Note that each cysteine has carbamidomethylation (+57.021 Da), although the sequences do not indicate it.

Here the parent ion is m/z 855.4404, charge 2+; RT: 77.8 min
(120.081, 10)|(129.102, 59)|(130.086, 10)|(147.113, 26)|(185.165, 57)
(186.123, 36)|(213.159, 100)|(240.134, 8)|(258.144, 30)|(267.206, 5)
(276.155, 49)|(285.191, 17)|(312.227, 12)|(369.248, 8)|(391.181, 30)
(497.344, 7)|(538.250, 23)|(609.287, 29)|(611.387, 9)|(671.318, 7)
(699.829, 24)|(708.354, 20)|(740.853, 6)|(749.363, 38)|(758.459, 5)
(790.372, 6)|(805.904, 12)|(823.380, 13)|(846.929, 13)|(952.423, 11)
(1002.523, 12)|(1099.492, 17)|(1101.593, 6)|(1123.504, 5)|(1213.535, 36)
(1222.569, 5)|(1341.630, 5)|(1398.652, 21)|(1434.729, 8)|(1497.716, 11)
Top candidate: VLVGKNFEDVAFDEK
How sure: confident
Modifications: none | Chemical formula: C78H120N18O25 | Theoretical neutral mass: 1708.8672 Da | Error: -0.6 ppm | Explained intensity: 96% | Protein: Protein disulfide-isomerase (P4HB, P07237) | Position in protein: 371-385 | Observed mass: 1708.866 Da | Order not shown by the fragments: none
Fragment assignments: 120.081 Imm-F, 129.102 y1-H2O, 130.086 y1-NH3, 147.113 y1, 185.165 a2, 186.123 internal GK, 213.159 b2, 258.144 y2-H2O, 276.155 y2, 285.191 internal VGK, 312.227 b3, 369.248 b4, 391.181 y3, 497.344 b5, 538.250 y4, 609.287 y5, 611.387 b6, 671.318 y11 2+, 699.829 y12 2+, 708.354 y6, 740.853 y13-NH3 2+, 749.363 y13 2+, 758.459 b7, 805.904 y14 2+, 823.380 y7, 846.929 parent-NH3 2+, 952.423 y8, 1002.523 b9, 1099.492 y9, 1101.593 b10, 1213.535 y10, 1341.630 y11, 1398.652 y12, 1434.729 b13, 1497.716 y13

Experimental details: Species: Homo sapiens. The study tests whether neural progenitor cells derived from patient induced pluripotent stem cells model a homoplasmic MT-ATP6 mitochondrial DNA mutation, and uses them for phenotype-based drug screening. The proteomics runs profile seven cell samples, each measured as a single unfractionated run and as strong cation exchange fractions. The sample: method: strong cation exchange fractionation; extract: strong cation exchange peptide fraction; fraction: SCX fraction 5. Digestion of the proteins employed trypsin. Tandem mass spectra were obtained by HCD.